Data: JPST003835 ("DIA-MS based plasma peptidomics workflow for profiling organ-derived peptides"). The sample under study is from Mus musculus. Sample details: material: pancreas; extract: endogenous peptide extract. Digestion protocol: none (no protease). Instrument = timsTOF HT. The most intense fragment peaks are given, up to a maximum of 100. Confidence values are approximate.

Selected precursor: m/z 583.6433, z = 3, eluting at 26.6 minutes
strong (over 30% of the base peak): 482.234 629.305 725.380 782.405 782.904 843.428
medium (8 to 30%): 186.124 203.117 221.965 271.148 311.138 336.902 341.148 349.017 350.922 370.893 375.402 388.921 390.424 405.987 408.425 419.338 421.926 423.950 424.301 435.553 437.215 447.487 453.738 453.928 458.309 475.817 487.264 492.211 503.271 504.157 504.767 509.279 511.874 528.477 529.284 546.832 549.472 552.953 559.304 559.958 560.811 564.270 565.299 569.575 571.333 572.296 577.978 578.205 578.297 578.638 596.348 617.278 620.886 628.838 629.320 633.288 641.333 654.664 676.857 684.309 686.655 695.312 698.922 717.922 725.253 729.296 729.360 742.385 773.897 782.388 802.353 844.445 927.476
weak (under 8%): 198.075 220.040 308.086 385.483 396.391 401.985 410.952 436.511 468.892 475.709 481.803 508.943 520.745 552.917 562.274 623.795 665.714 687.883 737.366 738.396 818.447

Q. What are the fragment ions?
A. y5 (629.31), y12++ (725.38), y4 (482.23), y13++ (782.41), y7 (843.43), y6 (742.39), y10++ (641.33), y13-NH3++ (773.90), b8++ (453.74), b6 (596.35), b10++ (560.81), y11++ (676.86), b2 (186.12)

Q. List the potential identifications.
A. GKNPAKFYTLFGRSY
Estimated confidence: 99%